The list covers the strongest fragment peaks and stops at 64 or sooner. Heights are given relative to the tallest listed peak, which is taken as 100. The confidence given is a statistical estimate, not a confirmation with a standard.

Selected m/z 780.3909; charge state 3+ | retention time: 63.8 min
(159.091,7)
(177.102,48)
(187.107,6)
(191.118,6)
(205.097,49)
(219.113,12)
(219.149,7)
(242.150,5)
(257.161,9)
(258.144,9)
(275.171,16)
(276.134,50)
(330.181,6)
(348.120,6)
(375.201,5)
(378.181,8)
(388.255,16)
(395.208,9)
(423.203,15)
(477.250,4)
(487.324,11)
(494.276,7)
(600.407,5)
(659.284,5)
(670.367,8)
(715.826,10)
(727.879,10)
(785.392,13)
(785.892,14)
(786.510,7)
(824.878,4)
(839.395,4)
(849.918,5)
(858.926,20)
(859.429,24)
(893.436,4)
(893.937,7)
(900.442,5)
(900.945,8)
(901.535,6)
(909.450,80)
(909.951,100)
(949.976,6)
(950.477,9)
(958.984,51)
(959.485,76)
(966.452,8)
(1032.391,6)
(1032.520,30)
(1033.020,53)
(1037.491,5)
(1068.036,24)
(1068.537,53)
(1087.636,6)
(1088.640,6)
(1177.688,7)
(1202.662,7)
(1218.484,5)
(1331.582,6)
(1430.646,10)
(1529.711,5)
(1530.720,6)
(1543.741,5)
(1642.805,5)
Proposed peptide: GFAFVTFDDHDSVDK(+58.01)IVIQK (likely, 75%); or something unlisted (unlikely, 25%)
Measured neutral mass: 2338.151 Da
Annotated peaks: 177.102 -> a2, 187.107 -> int(SV), 191.118 -> int(FA-CO), 205.097 -> b2, 219.113 -> int(FA), 242.150 -> int(IQ), 257.161 -> y2-H2O, 258.144 -> y2-NH3, 275.171 -> y2, 276.134 -> b3, 388.255 -> y3, 395.208 -> a4, 423.203 -> b4, 487.324 -> y4, 600.407 -> y5, 670.367 -> y11²⁺, 727.879 -> y12²⁺, 785.392 -> y13²⁺, 785.892 -> y13²⁺+i, 786.510 -> y6, 849.918 -> y14-H2O²⁺, 858.926 -> y14²⁺, 859.429 -> y14²⁺+i, 900.442 -> y15-H2O²⁺, 900.945 -> y15-NH3²⁺, 901.535 -> y7, 909.450 -> y15²⁺, 909.951 -> y15²⁺+i, 949.976 -> y16-H2O²⁺, 950.477 -> y16-NH3²⁺, 958.984 -> y16²⁺, 959.485 -> y16²⁺+i, 1032.520 -> y17²⁺, 1033.020 -> y17²⁺+i, 1068.036 -> y18²⁺, 1068.537 -> y18²⁺+i, 1087.636 -> y9, 1088.640 -> y9+i, 1202.662 -> y10

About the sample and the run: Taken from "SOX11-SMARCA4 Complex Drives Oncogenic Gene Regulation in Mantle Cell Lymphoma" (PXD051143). The biological source of the sample is Homo sapiens. Protease for the digest: trypsin. The fragmentation method was HCD, and the measurements were made on Orbitrap Fusion Lumos.